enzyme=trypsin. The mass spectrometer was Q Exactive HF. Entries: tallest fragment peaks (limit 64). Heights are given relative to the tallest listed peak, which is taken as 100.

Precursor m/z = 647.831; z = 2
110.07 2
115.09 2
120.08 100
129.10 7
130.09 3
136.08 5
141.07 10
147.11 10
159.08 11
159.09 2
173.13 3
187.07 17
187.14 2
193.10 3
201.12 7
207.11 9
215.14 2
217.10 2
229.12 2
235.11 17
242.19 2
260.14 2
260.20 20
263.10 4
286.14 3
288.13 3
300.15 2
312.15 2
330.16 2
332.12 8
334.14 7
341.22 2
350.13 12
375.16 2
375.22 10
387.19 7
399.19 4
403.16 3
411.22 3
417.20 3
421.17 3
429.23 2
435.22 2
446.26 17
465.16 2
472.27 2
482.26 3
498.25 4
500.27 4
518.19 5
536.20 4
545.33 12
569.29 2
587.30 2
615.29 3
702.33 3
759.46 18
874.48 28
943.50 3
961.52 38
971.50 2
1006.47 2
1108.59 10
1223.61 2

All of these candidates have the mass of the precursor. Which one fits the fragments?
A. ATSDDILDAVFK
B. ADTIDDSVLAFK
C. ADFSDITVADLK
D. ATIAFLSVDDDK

Candidate C.

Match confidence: 99%
Fragment assignments: imm F = 120.08 | y_1-H2O = 129.10 | y_1-NH3 = 130.09 | y_1 = 147.11 | a_2 = 159.08 | TV-CO internal = 173.13 | b_2 = 187.07 | IT-CO internal = 187.14 | TV internal = 201.12 | FS-CO internal = 207.11 | IT internal = 215.14 | FS-H2O internal = 217.10 | DI internal = 229.12 | FS internal = 235.11 | y_2-H2O = 242.19 | y_2 = 260.20 | DF internal = 263.10 | VAD internal = 286.14 | ADL internal = 300.15 | DIT-H2O internal = 312.15 | DIT internal = 330.16 | DFS-H2O internal = 332.12 | b_3 = 334.14 | DFS internal = 350.13 | y_3 = 375.22 | TVAD internal = 387.19 | b_4-H2O = 403.16 | SDIT internal = 417.20 | b_4 = 421.17 | y_4-NH3 = 429.23 | y_4 = 446.26 | DFSD internal = 465.16 | b_5-H2O = 518.19 | b_5 = 536.20 | y_5 = 545.33 | y_7 = 759.46 | y_8 = 874.48 | y_9-H2O = 943.50 | y_9 = 961.52 | y_10 = 1108.59 | y_11 = 1223.61